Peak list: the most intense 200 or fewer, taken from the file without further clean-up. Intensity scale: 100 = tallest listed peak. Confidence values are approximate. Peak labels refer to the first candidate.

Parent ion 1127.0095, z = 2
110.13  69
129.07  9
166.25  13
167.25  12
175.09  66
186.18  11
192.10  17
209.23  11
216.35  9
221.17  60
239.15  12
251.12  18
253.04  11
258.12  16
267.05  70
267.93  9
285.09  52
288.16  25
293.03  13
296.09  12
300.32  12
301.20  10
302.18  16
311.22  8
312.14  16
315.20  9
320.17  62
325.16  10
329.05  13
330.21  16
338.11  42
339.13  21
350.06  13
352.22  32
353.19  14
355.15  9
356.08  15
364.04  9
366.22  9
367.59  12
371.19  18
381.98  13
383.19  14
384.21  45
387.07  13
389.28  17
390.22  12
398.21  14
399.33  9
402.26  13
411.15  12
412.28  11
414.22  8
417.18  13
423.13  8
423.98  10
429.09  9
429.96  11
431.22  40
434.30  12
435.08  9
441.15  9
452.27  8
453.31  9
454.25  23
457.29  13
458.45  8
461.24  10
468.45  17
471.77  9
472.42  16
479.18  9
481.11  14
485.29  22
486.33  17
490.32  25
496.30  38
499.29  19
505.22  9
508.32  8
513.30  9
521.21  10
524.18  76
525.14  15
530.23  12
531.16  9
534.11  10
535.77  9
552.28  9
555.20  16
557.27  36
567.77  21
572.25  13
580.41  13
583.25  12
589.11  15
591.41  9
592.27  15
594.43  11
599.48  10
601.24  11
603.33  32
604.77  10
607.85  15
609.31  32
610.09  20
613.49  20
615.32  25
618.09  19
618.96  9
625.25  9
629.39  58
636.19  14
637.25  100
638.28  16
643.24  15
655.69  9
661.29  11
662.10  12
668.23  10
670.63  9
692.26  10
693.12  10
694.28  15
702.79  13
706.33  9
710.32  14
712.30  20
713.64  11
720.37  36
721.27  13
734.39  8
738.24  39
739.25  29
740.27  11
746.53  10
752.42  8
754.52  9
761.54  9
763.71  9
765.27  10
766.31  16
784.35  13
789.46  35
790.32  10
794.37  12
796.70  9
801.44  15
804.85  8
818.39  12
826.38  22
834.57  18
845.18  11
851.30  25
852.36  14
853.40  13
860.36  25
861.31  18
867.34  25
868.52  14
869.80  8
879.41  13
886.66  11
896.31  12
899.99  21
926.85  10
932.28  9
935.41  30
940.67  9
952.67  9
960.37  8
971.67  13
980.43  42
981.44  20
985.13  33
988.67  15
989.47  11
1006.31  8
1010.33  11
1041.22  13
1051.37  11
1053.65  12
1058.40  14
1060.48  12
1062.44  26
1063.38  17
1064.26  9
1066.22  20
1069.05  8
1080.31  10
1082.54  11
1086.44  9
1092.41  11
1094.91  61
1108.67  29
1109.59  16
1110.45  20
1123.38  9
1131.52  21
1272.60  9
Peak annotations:
y1 +R: 175.09
y2 +I: 288.16
y3 +E(me): 431.22
y4 +V: 530.23
y5 +V: 629.39
y7 +GD: 801.44
y10 +C(cam)GI: 1131.52
y16++: 935.41
y17++ +V: 985.13
b2 +M(ox)H: 285.09
b3 +V: 384.21
b4 +H: 521.21
b5 +D: 636.19
b6 +E: 765.27
b7 +N: 879.41
y3-NH3: 414.22
y4-NH3: 513.30
b2-H2O: 267.05
a3: 356.08
a7: 851.30
immonium H: 110.13
Candidate: M(ox)HVHDENNEC(cam)GIGDVVE(me)IR (confidence 80%) or M(ox)HVHDENNEC(cam)GIGD(me)VVEIR (confidence 5%)
Measured neutral mass: 2252.004 Da

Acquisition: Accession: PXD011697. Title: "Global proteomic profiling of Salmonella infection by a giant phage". In terms of species, the sample is from Salmonella phage SPN3US. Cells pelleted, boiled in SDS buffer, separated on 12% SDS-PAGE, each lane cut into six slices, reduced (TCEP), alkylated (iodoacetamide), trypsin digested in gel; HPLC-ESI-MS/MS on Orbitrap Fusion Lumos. Recorded for this sample: material: cells; medium: M9CA medium with glucose. Digest: trypsin. Tandem mass spectra were obtained on Orbitrap Fusion Lumos. Fragment masses are of low resolution, good to about 0.5 m/z.